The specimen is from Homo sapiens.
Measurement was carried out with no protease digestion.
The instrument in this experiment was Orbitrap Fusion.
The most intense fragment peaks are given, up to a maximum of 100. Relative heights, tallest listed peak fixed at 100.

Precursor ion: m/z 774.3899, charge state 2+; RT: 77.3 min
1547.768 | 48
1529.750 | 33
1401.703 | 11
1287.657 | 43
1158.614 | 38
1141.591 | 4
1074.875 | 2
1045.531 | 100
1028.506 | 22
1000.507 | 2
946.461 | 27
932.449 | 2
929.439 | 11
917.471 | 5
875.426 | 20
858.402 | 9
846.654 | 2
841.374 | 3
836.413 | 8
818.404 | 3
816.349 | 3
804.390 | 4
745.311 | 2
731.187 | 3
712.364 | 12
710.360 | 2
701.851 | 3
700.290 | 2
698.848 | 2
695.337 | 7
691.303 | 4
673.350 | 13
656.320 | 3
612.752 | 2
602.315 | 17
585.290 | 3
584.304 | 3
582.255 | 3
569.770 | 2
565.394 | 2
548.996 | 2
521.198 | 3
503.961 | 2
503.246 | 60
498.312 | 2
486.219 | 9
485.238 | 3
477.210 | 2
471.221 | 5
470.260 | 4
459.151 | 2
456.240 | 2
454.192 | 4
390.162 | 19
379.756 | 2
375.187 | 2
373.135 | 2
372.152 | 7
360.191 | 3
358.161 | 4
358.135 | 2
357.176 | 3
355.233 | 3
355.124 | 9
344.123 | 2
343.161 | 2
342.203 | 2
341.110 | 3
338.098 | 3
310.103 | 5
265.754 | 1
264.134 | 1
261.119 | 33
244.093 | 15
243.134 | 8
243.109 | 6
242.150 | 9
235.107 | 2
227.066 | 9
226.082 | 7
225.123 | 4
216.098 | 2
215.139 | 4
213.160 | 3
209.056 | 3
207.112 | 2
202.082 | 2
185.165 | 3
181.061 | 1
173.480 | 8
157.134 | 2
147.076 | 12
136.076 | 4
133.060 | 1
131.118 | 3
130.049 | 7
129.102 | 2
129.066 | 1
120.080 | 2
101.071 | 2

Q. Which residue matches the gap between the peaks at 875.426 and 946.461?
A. The separation is 71.035, consistent with alanine (A) at residue mass 71.037.

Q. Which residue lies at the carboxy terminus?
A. Glutamine [Q].

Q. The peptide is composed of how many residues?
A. The peptide has 13 residues.

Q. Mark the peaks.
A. y1 = 147.076; y2 = 261.119; y3 = 390.162; y4 = 503.246; y5 = 602.315; y6 = 673.350; y7 = 836.413; b2 = 242.150; b3 = 355.233; b4 = 470.260; b5 = 584.304; b6 = 712.364; b7 = 875.426; b8 = 946.461; b9 = 1045.531; b10 = 1158.614; b11 = 1287.657; b12 = 1401.703; y1-H2O = 129.066; y1-NH3 = 130.049; y2-H2O = 243.109; y2-NH3 = 244.093; y3-H2O = 372.152; y3-NH3 = 373.135; y4-H2O = 485.238; y4-NH3 = 486.219; y5-NH3 = 585.290; y6-NH3 = 656.320; y7-H2O = 818.404; b2-NH3 = 225.123; b6-NH3 = 695.337; b7-NH3 = 858.402; b8-NH3 = 929.439; b9-NH3 = 1028.506; b10-NH3 = 1141.591; precursor = 1547.768; internal-VL-CO = 185.165; internal-YA-CO = 207.112; internal-VL = 213.160; internal-LE-CO = 215.139; internal-YA = 235.107; internal-LE = 243.134; internal-VLE = 342.203; internal-LDN = 343.161; internal-QLD = 357.176; internal-DNQ = 358.135; internal-QLDN = 471.221; internal-NQYA = 477.210; internal-DNQY = 521.198; imm. Q = 101.071; imm. Y = 136.076

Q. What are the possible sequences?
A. LQLDNQYAVLENQ (prob. 99%)

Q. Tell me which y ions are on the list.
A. y1, y2, y3, y4, y5, y6 and y7.

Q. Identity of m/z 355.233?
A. The ion b3 gives the peak at m/z 355.233; it corresponds to the first 3 residues (LQL), charge 1+.

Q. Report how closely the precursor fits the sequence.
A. Using the theoretical m/z of 774.3886, one obtains an error of +1.6 ppm.

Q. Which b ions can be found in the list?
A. b2, b3, b4, b5, b6, b7, b8, b9, b10, b11 and b12.